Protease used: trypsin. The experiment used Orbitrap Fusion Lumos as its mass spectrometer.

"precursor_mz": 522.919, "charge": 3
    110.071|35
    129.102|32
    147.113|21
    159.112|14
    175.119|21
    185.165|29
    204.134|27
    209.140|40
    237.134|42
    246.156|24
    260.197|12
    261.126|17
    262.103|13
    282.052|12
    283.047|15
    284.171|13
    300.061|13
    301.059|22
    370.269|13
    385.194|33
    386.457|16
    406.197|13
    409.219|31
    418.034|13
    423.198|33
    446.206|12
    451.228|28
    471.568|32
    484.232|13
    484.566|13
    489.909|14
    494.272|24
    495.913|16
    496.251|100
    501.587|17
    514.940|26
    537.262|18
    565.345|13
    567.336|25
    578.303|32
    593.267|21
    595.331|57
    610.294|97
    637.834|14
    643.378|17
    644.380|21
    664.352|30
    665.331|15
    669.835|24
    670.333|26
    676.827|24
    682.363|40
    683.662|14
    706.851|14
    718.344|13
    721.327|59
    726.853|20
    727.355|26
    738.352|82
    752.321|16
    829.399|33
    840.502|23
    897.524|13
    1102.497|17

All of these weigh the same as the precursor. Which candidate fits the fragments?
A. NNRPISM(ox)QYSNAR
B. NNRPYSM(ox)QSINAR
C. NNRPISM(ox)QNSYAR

NNRPISM(ox)QNSYAR, choice C. Matched ions (b and y): 10 for A, 5 for B and 12 for C.

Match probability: 99%
Matched peaks:
y1: 175.119
y2: 246.156
y3: 409.219
y4: 496.251
y5: 610.294
y6: 738.352
y11++: 669.835
y12++: 726.853
b3: 385.194
b5: 595.331
b6: 682.363
b7: 829.399
y5-NH3: 593.267
y6-NH3: 721.327
y11-CH4SO++: 637.834
y12-NH3++: 718.344
b5-NH3: 578.303
b6-H2O: 664.352
b6-NH3: 665.331
b7-H2O++: 406.197
a5: 567.336
parent-CH4SO+++: 501.587
y11++ M+1: 670.333
y12++ M+1: 727.355